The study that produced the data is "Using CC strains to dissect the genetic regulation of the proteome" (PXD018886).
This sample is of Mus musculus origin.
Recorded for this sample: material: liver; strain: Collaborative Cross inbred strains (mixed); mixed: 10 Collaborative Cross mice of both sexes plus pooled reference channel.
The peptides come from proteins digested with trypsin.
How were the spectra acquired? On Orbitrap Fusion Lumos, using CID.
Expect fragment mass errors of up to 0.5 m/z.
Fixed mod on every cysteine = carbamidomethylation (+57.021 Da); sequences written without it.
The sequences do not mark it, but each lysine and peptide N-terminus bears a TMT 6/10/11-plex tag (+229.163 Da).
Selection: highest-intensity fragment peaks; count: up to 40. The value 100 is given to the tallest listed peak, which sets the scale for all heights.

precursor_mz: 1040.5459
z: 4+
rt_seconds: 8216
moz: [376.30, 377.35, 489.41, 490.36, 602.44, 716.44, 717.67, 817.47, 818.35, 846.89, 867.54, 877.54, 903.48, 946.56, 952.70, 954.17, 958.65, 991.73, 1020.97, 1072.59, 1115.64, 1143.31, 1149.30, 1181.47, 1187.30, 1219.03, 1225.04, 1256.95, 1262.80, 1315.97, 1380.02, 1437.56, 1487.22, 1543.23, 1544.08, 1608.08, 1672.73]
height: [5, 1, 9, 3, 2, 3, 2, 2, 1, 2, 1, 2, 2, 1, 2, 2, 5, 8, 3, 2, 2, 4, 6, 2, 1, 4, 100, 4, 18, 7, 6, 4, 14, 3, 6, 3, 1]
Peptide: VVDNPIYLSDM[+15.9949]GAALTGAESHELQDVLEETNILK
Conf.: very likely
Alternative assignments: n/a
PTMs: oxidation on M11; Monoisotopic mass: 4158.1448 Da; Precursor error: +2.3 ppm; Matched intensity: 12%; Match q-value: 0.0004; Protein's organism: Mus musculus; Residues the ladder does not order: V1-I6, Y7-L27, E29-T30
Fragment ions: y1 at 376.30; y2 at 489.41; y3 at 602.44; y4 at 716.44; y6 at 946.56; b6 at 867.54; b27++ at 1543.23; y1 isotope at 377.35; y2 isotope at 490.36